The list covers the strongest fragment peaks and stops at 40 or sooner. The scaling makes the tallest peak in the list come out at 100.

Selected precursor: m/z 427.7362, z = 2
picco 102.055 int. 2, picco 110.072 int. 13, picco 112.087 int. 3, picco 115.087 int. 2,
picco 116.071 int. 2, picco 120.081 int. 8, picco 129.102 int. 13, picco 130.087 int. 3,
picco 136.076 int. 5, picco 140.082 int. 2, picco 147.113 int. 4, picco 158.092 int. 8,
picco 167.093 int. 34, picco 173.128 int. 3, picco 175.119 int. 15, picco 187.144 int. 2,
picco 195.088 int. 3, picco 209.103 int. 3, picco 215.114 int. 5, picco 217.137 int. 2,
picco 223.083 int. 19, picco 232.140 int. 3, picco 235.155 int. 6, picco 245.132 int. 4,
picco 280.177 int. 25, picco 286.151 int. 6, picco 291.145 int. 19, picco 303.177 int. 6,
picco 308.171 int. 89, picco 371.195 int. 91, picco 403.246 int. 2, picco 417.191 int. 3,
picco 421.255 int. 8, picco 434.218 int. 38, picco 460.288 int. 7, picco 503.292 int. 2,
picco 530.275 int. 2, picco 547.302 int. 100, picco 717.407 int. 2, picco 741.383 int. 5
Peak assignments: 175.119 is y_1 | 232.140 is y_2 | 303.177 is y_3 | 434.218 is y_4 | 547.302 is y_5 | 741.383 is y_6 | 371.195 is y_6++ | 308.171 is b_2 | 421.255 is b_3 | 158.092 is y_1-NH3 | 215.114 is y_2-NH3 | 286.151 is y_3-NH3 | 417.191 is y_4-NH3 | 530.275 is y_5-NH3 | 403.246 is b_3-H2O | 280.177 is a_2 | 217.137 is int IM-CO | 245.132 is int IM | 110.072 is immonium H | 112.087 is immonium R-NH3
First choice: LH(+57.02)IMAGR (good)
Modified residues: carbamidomethylation on H2
Chemical formula: C36H63N13O9S
Intensity explained: 75%
Measured neutral mass: 853.458 Da
Stretches of unproven order: none

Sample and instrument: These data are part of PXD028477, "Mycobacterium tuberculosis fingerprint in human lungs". The study's record names Homo sapiens and Mycobacterium tuberculosis H37Rv. Sample details: material: exhaled breath condensate; extract: total protein, trypsin digest. The proteins had been digested by trypsin. Run on Q Exactive HF-X.